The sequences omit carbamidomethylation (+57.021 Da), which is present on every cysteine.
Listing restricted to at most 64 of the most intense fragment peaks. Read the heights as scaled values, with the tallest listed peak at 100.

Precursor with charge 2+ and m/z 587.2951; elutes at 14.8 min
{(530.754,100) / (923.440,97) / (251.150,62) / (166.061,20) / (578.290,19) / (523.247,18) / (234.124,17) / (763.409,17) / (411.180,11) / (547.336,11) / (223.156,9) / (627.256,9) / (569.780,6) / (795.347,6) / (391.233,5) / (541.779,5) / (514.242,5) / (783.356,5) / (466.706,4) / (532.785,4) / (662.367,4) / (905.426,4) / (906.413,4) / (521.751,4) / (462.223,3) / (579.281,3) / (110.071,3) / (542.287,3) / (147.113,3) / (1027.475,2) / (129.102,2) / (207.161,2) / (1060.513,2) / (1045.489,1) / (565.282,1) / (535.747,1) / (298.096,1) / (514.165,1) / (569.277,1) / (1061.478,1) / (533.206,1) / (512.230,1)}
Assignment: IHCTDRPFK
Confidence: almost certain
Modifications: only the fixed ones
Formula: C51H80N16O14S
Monoisotopic mass: 1172.5761 Da
Neutral mass: 1172.576 Da
Peaks accounted for:
530.754: y8^2
923.440: y7
251.150: b2
578.290: p-H2O^2
763.409: y6
411.180: b3
547.336: y4
223.156: a2
627.256: b5
391.233: y3
514.242: b8^2
783.356: b6
662.367: y5
905.426: y7-H2O
906.413: y7-NH3
521.751: y8-H2O^2
462.223: y7^2
110.071: immonium H
147.113: y1
1027.475: b8
129.102: y1-H2O
298.096: internal HC
512.230: b4

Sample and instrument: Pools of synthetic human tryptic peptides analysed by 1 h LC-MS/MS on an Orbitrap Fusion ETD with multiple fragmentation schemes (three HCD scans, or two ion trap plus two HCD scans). Conditions of this sample: run type: standard. Fragmentation = HCD. Material: synthetic peptides.